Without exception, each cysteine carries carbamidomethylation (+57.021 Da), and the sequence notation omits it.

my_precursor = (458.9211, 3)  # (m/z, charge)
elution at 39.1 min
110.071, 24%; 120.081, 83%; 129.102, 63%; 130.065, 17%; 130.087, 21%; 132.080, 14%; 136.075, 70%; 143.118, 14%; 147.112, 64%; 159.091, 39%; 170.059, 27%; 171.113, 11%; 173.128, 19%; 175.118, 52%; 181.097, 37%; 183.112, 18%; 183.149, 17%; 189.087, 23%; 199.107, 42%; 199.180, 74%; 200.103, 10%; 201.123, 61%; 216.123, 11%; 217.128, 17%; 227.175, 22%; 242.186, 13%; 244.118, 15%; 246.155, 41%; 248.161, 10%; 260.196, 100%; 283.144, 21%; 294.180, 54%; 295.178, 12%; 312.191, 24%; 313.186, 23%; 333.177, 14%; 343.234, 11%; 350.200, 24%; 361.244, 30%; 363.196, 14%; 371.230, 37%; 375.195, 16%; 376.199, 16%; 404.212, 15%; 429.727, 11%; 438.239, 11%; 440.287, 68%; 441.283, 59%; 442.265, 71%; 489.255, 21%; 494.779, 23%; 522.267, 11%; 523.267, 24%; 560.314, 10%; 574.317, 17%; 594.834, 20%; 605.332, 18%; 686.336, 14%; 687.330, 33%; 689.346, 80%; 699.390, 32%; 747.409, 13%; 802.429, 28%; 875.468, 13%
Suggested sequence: WSLLQQQKTSR
Assignment confidence: 0.90
Not ruled out: none in contention
Modifications: none
Matched intensity: 10%
Bonds covered: 6 of 10
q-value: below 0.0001
Source protein: Keratin, type II cytoskeletal 8 (Krt8, P11679)
Location: 129-139
Species: Mus musculus
Observed mass: 1373.741 Da
Residues whose order the peaks leave open: S2-L3, Q6-K8, T9-S10
What each peak is: 159.091 = Imm-W; 175.118 = y1; 363.196 = y3; 429.727 = y7-NH3^2+; 438.239 = y7^2+; 494.779 = y8^2+; 594.834 = y10^2+; 747.409 = y6; 875.468 = y7

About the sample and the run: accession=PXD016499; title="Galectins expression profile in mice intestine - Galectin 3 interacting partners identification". Sample: Mus musculus. Conditions of this sample: strain: C57BL/6; material: jejunum enterocytes. Proteins were cut into peptides with trypsin. The peptide ions were fragmented by HCD.